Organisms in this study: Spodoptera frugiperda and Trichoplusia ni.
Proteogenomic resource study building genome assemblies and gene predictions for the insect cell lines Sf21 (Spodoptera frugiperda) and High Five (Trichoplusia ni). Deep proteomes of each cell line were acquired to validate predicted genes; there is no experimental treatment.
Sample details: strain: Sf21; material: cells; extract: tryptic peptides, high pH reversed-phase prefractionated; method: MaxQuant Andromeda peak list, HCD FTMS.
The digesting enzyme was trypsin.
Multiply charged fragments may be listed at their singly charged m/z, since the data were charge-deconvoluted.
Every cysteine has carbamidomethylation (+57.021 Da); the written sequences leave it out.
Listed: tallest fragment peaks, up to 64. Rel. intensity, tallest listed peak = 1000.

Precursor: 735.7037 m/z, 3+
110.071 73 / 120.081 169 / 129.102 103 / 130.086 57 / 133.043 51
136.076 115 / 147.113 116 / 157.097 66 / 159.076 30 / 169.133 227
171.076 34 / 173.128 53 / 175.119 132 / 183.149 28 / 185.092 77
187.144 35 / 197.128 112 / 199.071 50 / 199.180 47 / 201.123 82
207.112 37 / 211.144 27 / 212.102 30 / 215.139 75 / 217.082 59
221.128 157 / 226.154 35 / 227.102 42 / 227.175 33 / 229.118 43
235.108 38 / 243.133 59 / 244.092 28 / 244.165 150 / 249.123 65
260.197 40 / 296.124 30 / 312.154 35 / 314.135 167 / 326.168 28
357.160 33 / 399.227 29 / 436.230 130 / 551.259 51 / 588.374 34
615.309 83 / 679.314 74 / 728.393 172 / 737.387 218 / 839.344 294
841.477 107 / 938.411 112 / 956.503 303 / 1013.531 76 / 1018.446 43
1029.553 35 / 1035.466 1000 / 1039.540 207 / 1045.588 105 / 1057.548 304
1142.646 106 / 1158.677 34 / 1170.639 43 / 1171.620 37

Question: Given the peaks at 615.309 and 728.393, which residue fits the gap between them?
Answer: The match is leucine or isoleucine (L/I): gap 113.084, residue mass 113.084.

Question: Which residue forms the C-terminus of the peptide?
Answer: Arginine [R].

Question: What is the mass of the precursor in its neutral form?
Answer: 2204.089 Da, calculated as (m/z − 1.00728) × 3.

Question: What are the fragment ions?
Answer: 175.119 (y1 +R) | 436.230 (y3 +FN) | 551.259 (y4 +D) | 679.314 (y5 +Q) | 839.344 (y6 +C) | 938.411 (y7 +V) | 1035.466 (y8 +P) | 217.082 (b2 +TD) | 615.309 (b5 +RLE) | 728.393 (b6 +L) | 841.477 (b7 +L) | 956.503 (b8 +D) | 1057.548 (b9 +T) | 1170.639 (b10 +L) | 1018.446 (y8-NH3) | 199.071 (b2-H2O) | 1039.540 (b9-H2O) | 1029.553 (a9) | 1142.646 (a10) | 169.133 (int PV-CO) | 183.149 (int LP-CO) | 187.144 (int TL-CO) | 197.128 (int PV) | 199.180 (int LL-CO) | 201.123 (int LD-CO) | 211.144 (int LP) | 215.139 (int TL) | 227.175 (int LL) | 229.118 (int LD) | 243.133 (int LE) | 244.092 (int QD) | 357.160 (int PVC) | 120.081 (imm. F) | 133.043 (imm. C(cam))

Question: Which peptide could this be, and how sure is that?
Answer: TDRLELLDTLPVCQDFNR - 99%